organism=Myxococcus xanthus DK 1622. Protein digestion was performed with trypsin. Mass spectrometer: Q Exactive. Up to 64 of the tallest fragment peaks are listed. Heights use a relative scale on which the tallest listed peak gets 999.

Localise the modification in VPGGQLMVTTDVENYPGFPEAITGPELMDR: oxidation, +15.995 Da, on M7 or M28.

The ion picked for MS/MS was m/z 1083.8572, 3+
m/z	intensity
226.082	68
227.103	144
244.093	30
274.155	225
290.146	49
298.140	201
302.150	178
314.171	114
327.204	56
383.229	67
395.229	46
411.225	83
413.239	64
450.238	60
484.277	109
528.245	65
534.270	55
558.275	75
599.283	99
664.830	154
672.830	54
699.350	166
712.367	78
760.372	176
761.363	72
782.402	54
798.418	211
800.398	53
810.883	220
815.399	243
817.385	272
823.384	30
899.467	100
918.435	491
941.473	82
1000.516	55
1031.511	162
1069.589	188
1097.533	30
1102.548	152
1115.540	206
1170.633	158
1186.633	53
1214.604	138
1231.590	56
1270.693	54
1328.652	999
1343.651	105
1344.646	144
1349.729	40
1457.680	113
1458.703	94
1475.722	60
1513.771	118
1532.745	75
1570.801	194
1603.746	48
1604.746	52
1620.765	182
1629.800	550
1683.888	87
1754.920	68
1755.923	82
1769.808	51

It sits on M7: VPGGQLM(+15.99)VTTDVENYPGFPEAITGPELMDR. y8 at 918.435, y12 at 1328.652 and y15 at 1629.800 can be explained by M7 but not by M28.

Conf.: good, 95%
Annotated peaks:
| m/z | ion |
|---|---|
| 226.082 | int. EN-H2O |
| 227.103 | int. PE |
| 244.093 | int. EN |
| 290.146 | y2 |
| 298.140 | int. PEA |
| 302.150 | int. PGF |
| 314.171 | int. EAI |
| 411.225 | int. PEAI |
| 528.245 | int. PGFPE |
| 534.270 | y4 |
| 599.283 | int. PGFPEA |
| 664.830 | y12++ |
| 699.350 | b7 |
| 760.372 | y6 |
| 798.418 | b8 |
| 815.399 | y15++ |
| 817.385 | y7 |
| 899.467 | b9 |
| 918.435 | y8 |
| 1000.516 | b10 |
| 1031.511 | y9 |
| 1097.533 | b11-H2O |
| 1102.548 | y10 |
| 1115.540 | b11 |
| 1214.604 | b12 |
| 1231.590 | y11 |
| 1328.652 | y12 |
| 1343.651 | b13 |
| 1344.646 | b13 M+1 |
| 1457.680 | b14 |
| 1458.703 | y13-NH3 |
| 1475.722 | y13 |
| 1532.745 | y14 |
| 1603.746 | b15-NH3 |
| 1604.746 | b15-NH3 M+1 |
| 1620.765 | b15 |
| 1629.800 | y15 |